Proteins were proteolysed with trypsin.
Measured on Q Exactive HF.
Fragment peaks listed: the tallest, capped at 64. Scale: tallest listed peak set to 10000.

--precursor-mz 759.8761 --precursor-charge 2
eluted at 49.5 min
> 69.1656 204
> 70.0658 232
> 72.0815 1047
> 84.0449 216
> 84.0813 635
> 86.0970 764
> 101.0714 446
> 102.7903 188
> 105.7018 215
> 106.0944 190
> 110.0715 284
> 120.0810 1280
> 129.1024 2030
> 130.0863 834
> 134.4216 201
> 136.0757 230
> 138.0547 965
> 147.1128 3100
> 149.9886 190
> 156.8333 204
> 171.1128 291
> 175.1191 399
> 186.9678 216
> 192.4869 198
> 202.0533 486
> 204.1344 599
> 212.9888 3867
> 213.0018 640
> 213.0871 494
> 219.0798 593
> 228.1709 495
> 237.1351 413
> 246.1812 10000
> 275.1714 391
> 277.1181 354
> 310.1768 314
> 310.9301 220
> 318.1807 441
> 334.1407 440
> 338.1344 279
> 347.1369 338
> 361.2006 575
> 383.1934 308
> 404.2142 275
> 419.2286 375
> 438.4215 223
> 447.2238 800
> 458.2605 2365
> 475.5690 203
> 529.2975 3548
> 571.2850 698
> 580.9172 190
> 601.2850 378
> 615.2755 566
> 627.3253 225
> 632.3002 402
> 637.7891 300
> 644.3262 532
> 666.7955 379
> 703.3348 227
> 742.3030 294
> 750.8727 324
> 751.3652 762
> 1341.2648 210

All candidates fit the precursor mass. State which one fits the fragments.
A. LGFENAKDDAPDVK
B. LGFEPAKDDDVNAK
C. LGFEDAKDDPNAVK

Best fit: A
Matched b and y ions stand at 11 for A, 6 for B and 7 for C.

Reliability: 99%
Peak labels:
147.1128  y(1)
246.1812  y(2)
458.2605  y(4)
529.2975  y(5)
644.3262  y(6)
601.2850  y(11)^2+
703.3348  y(13)^2+
171.1128  b(2)
318.1807  b(3)
447.2238  b(4)
632.3002  b(6)
129.1024  y(1)-18
130.0863  y(1)-17
228.1709  y(2)-18
615.2755  b(6)-17
419.2286  a(4)
750.8727  p-18^2+
751.3652  p-17^2+
213.0871  internal PD
277.1181  internal FE
334.1407  internal GFE
383.1934  internal APDV
70.0658  imm(P)
72.0815  imm(V)
84.0449  imm(E-18)
84.0813  imm(K-17)
86.0970  imm(L/I)
120.0810  imm(F)